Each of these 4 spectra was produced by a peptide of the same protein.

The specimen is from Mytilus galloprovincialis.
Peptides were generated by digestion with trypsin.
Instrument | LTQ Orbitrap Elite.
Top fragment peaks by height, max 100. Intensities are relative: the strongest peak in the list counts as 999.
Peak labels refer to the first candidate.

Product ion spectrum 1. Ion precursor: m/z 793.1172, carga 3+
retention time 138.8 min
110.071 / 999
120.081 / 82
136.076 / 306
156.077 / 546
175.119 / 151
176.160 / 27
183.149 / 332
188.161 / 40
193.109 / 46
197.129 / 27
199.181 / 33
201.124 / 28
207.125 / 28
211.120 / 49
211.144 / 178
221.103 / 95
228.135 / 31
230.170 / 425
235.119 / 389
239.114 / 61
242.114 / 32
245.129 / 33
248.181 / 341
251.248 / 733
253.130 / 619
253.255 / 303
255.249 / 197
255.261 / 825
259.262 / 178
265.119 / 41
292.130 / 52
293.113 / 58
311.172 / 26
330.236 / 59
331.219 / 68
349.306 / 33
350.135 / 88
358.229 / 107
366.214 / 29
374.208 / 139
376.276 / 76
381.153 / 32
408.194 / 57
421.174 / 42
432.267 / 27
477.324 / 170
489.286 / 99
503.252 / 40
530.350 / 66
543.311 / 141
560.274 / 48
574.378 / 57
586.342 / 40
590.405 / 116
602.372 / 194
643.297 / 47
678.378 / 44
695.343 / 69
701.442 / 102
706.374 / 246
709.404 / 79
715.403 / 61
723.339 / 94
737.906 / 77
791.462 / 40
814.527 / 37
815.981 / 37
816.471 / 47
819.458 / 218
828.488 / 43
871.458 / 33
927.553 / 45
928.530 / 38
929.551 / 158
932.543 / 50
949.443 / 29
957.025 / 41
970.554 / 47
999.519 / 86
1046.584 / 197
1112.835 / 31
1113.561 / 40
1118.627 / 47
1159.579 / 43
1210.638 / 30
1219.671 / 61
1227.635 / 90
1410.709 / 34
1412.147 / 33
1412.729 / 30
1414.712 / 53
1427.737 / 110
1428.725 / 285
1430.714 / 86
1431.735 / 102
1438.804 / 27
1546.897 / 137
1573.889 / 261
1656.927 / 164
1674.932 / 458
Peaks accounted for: 110.07 imm(H), 120.08 imm(F), 136.08 imm(Y), 230.17 tag ion, 330.24 a(1)+, 358.23 b(1)+, 376.28 y(1)+, 381.15 int GGEH, 477.32 y(2)+, 543.31 b(3)+, 590.41 y(3)+, 678.38 a(4)+, 706.37 b(4)+, 791.46 a(5)+, 819.46 b(5)+, 932.54 b(6)+, 970.55 y(7)+, 1046.58 b(7)+
Proposed peptide: [TMT6plex]-QGQYIINITFGGEHITK[TMT6plex] (prob. 98%)

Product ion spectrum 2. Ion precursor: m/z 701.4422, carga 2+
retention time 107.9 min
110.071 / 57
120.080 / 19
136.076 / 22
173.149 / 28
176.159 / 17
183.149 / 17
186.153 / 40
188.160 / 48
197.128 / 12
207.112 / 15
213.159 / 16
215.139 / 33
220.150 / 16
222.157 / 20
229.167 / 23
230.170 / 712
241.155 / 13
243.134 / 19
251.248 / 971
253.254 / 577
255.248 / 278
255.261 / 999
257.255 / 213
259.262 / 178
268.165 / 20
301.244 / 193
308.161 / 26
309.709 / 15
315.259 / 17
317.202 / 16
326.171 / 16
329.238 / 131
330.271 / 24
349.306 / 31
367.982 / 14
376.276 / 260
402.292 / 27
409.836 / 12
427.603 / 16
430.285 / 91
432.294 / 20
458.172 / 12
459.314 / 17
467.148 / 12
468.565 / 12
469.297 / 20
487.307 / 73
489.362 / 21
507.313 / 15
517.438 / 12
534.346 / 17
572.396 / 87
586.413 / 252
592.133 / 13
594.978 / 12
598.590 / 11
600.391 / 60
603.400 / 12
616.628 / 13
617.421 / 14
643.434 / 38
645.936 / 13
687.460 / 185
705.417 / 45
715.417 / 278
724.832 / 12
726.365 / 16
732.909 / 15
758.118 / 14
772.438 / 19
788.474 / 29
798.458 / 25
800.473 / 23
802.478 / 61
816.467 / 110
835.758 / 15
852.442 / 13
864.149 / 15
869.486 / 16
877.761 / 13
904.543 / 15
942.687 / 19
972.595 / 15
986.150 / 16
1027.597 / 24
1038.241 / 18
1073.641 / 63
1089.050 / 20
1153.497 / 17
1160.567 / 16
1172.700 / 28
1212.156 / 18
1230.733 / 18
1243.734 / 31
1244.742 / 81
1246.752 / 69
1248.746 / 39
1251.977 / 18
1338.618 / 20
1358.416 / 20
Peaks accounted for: 230.17 tag ion, 301.24 a(1)+, 329.24 b(1)+, 376.28 y(1)+, 402.29 a(2)+, 430.29 b(2)+, 459.31 a(3)+, 469.30 b(3)-H2O+, 487.31 b(3)+, 489.36 y(2)+, 572.40 a(4)+, 586.41 y(3)+, 600.39 b(4)+, 687.46 y(4)+, 715.42 b(5)+, 788.47 a(6)+, 798.46 b(6)-H2O+, 816.47 b(6)+, 972.60 y(7)+, 1073.64 y(8)+
Proposed peptide: [TMT6plex]-VTGLDTPIK[TMT6plex] (prob. 99%)

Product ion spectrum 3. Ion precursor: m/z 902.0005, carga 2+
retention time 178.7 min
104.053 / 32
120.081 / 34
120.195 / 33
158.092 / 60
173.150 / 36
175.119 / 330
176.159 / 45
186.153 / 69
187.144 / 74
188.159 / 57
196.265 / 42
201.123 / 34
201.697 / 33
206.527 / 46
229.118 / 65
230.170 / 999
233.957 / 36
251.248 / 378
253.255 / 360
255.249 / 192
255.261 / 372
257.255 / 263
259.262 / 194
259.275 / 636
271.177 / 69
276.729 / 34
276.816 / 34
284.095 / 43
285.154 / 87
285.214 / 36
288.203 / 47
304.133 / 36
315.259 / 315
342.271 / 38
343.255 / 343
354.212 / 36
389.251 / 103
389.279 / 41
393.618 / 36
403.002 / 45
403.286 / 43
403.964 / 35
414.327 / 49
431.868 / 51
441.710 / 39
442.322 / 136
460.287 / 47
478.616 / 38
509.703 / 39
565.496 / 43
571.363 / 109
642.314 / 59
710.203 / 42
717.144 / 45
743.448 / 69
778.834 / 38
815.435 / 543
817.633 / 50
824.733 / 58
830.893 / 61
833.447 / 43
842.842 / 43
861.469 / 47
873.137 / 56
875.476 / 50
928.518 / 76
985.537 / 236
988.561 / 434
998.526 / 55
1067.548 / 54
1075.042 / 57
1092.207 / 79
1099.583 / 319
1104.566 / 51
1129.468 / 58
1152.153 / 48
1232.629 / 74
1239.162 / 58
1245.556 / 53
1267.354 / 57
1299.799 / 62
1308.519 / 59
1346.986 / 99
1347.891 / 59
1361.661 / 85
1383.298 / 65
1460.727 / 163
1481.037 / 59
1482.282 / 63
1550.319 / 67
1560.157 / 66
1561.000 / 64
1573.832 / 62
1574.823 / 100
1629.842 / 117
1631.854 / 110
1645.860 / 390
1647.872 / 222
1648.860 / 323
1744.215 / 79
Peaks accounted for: 104.05 imm(M), 158.09 y(1)-NH3+, 175.12 y(1)+, 230.17 tag ion, 271.18 y(2)-NH3+, 285.15 int IGN, 288.20 y(2)+, 304.13 int MAT, 315.26 a(1)+, 343.26 b(1)+, 389.25 y(3)+, 414.33 a(2)+, 442.32 b(2)+, 460.29 y(4)+, 571.36 b(3)+, 815.44 b(5)+, 875.48 y(8)+, 928.52 b(6)+, 985.54 b(7)+, 988.56 y(9)+, 1099.58 b(8)+, 1232.63 y(11)+, 1361.66 y(12)+, 1460.73 y(13)+
Proposed peptide: [TMT6plex]-IVEEDIGNLMATIR (prob. 99%)

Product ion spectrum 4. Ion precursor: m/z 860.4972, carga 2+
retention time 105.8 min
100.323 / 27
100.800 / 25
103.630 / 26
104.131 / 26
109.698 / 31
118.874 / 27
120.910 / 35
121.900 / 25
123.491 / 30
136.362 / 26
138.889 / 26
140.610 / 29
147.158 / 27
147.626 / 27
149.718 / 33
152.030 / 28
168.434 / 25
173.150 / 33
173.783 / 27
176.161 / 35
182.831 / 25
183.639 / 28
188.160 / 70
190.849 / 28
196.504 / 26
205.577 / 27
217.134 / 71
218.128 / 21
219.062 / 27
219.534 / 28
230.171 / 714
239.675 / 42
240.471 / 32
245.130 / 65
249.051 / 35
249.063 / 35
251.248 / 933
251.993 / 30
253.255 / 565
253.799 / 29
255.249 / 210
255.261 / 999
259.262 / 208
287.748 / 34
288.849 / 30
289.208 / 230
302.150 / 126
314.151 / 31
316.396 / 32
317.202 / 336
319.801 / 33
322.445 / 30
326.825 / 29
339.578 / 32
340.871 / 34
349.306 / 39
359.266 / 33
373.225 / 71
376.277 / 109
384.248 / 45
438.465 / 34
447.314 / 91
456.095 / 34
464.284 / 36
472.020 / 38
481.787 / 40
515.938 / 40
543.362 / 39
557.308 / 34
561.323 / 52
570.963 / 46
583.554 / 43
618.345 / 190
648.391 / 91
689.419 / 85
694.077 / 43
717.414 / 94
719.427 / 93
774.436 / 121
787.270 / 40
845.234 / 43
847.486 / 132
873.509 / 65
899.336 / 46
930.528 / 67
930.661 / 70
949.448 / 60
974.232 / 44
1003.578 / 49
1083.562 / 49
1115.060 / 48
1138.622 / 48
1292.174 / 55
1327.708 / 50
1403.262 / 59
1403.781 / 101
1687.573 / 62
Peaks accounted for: 230.17 tag ion, 289.21 a(1)+, 302.15 int PFG, 317.20 b(1)+, 376.28 y(1)+, 447.31 y(2)+, 557.31 int PFGVGV, 561.32 b(3)+, 618.35 b(4)+, 648.39 y(4)+, 689.42 a(5)+, 717.41 b(5)+, 719.43 y(5)+, 774.44 b(6)+, 847.49 y(7)+, 873.51 b(7)+, 930.53 b(8)+, 1003.58 y(9)+, 1403.78 y(13)+
Proposed peptide: [TMT6plex]-SPFGVGVGAASNAK[TMT6plex] (prob. 99%)

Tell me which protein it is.
Calponin-homology (CH) domain-containing protein (MGAL_10B092334B, A0A8B6CEG0).